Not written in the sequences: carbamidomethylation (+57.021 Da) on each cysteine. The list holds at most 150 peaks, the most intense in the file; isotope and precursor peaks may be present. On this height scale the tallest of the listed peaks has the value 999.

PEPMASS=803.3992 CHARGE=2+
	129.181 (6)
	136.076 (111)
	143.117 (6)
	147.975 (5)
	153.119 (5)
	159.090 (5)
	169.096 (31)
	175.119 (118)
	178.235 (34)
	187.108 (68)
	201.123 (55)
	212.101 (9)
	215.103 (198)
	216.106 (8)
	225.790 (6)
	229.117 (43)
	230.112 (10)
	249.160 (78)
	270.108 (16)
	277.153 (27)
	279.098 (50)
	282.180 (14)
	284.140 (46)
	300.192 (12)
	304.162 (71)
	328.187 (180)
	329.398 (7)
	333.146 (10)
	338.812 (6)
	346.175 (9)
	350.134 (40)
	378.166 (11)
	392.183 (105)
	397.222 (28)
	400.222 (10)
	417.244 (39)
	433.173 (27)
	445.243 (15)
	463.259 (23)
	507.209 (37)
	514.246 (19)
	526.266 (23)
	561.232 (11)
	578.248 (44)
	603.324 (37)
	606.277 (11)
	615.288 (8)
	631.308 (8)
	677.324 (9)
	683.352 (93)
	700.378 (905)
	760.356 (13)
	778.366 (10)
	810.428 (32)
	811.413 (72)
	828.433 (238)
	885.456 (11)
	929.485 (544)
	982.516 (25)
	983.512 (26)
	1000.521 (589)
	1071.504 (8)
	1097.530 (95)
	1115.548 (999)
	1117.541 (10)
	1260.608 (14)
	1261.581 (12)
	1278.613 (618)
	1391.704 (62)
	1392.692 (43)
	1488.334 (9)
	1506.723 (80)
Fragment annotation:
175.119,y1 +R
304.162,y2 +E
417.244,y3 +I
603.324,y4 +W
700.378,y5 +P
828.433,y6 +Q
929.485,y7 +T
1000.521,y8 +A
1115.548,y9 +D
1278.613,y10 +Y
1391.704,y11 +L
1506.723,y12 +D
215.103,b2 +VD
328.187,b3 +L
606.277,b5 +YD
778.366,b7 +AT
400.222,y3-NH3
683.352,y5-NH3
810.428,y6-H2O
811.413,y6-NH3
982.516,y8-H2O
1097.530,y9-H2O
1260.608,y10-H2O
1261.581,y10-NH3
760.356,b7-H2O
187.108,a2
300.192,a3
201.123,int(DL-CO)
212.101,int(TQ-H2O)
229.117,int(DL)
230.112,int(TQ)
249.160,int(LY-CO)
277.153,int(LY)
279.098,int(YD)
284.140,int(PW)
350.134,int(YDA)
392.183,int(DLY)
397.222,int(PWI)
507.209,int(DLYD)
526.266,int(PWIE)
136.076,immonium Y
159.090,immonium W
216.106,b2 iso1
983.512,y8-H2O iso1
Matches: {"VDLYDATQPWIER": "firm"}
PTMs: none | Explained intensity: 93% | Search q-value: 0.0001 | Precursor neutral mass: 1604.784 Da | Order taken from the database: none

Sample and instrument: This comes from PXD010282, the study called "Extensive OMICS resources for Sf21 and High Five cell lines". The study covers Spodoptera frugiperda and Trichoplusia ni. Recorded for this sample: strain: High Five; material: cells; extract: tryptic peptides, high pH reversed-phase prefractionated; method: MaxQuant Andromeda peak list, HCD FTMS. Digestion enzyme: trypsin. Fragment m/z values are singly charged equivalents where a charge could be assigned, and as recorded otherwise.